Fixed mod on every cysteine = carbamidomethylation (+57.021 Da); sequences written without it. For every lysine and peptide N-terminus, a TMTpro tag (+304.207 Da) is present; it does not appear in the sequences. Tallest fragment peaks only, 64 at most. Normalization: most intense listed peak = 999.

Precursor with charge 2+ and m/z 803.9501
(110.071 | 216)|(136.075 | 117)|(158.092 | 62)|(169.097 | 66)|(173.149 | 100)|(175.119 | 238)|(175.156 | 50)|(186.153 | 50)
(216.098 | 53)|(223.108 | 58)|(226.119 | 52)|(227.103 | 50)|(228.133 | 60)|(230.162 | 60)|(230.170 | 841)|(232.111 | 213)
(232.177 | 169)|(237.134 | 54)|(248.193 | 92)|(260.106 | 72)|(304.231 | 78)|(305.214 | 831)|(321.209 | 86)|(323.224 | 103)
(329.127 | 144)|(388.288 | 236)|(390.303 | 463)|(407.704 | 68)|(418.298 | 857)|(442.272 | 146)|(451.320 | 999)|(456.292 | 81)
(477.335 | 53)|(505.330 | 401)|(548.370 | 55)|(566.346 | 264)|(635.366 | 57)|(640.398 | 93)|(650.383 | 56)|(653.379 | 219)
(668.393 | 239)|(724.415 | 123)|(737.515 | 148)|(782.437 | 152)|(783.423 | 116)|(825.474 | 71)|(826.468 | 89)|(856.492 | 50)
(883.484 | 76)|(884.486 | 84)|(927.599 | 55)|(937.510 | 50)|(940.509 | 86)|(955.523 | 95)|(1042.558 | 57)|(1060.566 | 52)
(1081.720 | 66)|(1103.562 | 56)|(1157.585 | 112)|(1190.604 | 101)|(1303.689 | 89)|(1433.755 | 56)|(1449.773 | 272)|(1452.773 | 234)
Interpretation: LSYNTASN[+0.9840]K (high)
Modified residues: deamidation on N8
Monoisotopic mass: 1605.8859 Da
Mass error: -0.2 ppm
Explained intensity: 49%
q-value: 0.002
Species: Mus musculus
Precursor neutral mass: 1605.886 Da
Residues the ladder does not order: none
Explained peaks:
136.08	Imm-Y
216.10	internal NT
305.21	whole tag
390.30	a(1)
418.30	b(1)
451.32	y(1)
477.34	a(2)
505.33	b(2)
566.35	y(2)
635.37	y(3)-H2O
640.40	a(3)
650.38	b(3)-H2O
653.38	y(3)
668.39	b(3)
724.42	y(4)
782.44	b(4)
883.48	b(5)
884.49	b(5) 13C

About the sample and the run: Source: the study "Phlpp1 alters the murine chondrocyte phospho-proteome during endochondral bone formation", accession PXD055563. Sample species: Mus musculus. Protein cleavage by trypsin. MS/MS acquired on Orbitrap Fusion Lumos.